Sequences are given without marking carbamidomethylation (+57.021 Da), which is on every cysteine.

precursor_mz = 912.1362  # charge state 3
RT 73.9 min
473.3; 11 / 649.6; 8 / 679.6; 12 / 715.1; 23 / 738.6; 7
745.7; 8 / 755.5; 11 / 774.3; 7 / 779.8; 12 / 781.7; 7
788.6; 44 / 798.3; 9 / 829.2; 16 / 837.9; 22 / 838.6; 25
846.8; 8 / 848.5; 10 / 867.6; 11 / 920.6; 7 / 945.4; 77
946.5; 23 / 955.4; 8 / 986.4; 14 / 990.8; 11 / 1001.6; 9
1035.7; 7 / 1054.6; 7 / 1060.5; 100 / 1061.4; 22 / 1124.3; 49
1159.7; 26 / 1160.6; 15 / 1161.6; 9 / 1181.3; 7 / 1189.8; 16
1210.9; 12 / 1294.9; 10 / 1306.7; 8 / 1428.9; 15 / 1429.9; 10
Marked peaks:
y7: 848.5
y8 +P: 945.4
y8++: 473.3
y9 +D: 1060.5
y10 +V: 1159.7
y11 +F: 1306.7
y15++: 867.6
y17++ +FV: 990.8
y21++: 1210.9
b7: 755.5
b12++: 679.6
b13 +A: 1428.9
b13++: 715.1
b14++ +F: 788.6
b15++ +V: 837.9
b21++: 1189.8
b23++ +PL: 1294.9
b7-NH3: 738.6
b14-H2O++: 779.8
b15-H2O++: 829.2
b9 or b18++: 1001.6
y8 13C: 946.5
y9 13C: 1061.4
y10 13C: 1160.6
b13 13C: 1429.9
Leading candidate: SNIVDLLFVKDLAFVDPDDCTPLK
Match confidence: 99%
Molecular formula: C124H196N28O39S; Precursor error: -2.5 ppm

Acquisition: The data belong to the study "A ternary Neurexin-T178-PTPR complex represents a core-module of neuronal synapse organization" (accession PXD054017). The study covers Mus musculus and Rattus norvegicus. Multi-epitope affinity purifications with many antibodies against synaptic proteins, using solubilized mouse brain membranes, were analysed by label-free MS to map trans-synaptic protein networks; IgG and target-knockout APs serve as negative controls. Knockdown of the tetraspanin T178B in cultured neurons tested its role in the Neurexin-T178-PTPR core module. Recorded for this sample: material: brain membrane fraction; genotype: NRX3 knockout; treatment: affinity purification with anti-NRX3; method: Orbitrap Elite, CID top10. Proteins were cut into peptides with trypsin. The technique used to fragment the peptides was CID. The fragment scans are low resolution (about ±0.5 m/z).